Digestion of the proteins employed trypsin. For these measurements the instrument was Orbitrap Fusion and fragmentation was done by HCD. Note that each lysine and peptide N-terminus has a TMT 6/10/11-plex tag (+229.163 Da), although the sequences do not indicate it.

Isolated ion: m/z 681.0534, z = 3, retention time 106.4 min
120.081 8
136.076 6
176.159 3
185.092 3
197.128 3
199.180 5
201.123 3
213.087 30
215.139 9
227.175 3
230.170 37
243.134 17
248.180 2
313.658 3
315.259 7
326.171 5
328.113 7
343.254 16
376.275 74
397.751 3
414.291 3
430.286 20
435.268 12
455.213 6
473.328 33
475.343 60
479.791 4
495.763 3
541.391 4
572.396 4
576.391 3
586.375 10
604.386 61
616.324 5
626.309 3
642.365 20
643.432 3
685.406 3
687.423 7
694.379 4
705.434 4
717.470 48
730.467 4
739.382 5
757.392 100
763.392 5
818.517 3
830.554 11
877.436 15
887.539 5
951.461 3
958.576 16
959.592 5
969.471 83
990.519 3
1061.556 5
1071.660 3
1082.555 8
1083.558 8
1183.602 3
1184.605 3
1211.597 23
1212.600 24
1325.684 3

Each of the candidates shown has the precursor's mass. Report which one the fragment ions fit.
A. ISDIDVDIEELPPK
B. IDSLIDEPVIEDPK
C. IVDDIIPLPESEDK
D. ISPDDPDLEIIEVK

Pick D, ISPDDPDLEIIEVK. The b and y ions that match come to 4 for A, 3 for B, 2 for C and 13 for D.

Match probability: 0.99
Explained peaks:
185.092	int(SP)
199.180	int(II-CO)
213.087	int(PD)
215.139	int(LE-CO)
227.175	int(II)
230.170	tag ion
243.134	int(LE)
315.259	a1
326.171	int(PDL)
328.113	int(PDD)
343.254	b1
376.275	y1
430.286	b2
455.213	int(PDLE)
475.343	y2
586.375	y3-H2O
604.386	y3
642.365	b4
717.470	y4
739.382	b5-H2O
757.392	b5
830.554	y5
951.461	b7-H2O
959.592	y6
969.471	b7
1082.555	b8
1083.558	b8 M+1
1183.602	a9
1184.605	a9 M+1
1211.597	b9
1212.600	b9 M+1